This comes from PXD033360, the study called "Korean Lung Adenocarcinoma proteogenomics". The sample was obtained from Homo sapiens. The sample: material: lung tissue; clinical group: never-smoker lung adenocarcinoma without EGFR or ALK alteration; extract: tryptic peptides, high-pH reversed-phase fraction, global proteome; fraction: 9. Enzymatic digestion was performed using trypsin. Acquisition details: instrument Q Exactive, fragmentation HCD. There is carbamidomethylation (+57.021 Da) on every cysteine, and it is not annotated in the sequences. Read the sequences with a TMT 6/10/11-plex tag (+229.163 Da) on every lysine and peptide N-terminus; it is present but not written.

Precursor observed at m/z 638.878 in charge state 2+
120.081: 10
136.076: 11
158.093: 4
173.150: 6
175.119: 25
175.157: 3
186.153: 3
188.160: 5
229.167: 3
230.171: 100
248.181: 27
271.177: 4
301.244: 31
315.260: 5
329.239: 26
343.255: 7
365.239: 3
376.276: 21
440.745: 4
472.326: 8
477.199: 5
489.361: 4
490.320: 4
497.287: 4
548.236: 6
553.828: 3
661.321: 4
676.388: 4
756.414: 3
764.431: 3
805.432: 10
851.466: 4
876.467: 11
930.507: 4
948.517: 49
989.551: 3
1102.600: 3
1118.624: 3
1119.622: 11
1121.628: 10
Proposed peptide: VPSYQ(deam)ALLR
Estimated probability: 0.99
Alternatives: n/a
Bonds covered: 8 of 8
Protein's organism: Homo sapiens
Peak labels: y1 175.12, y4 472.33, y6 764.43, y7 851.47, y8 948.52, b1 329.24, b4 676.39, b5 805.43, b6 876.47, b7 989.55, y1-17 158.09, y2-17 271.18, y8-18 930.51, a1 301.24, int(PSYQ(deam)) 477.20, int(PSYQ(deam)A) 548.24, int(PSYQ(deam)AL) 661.32, immonium Y 136.08, tag ion 230.17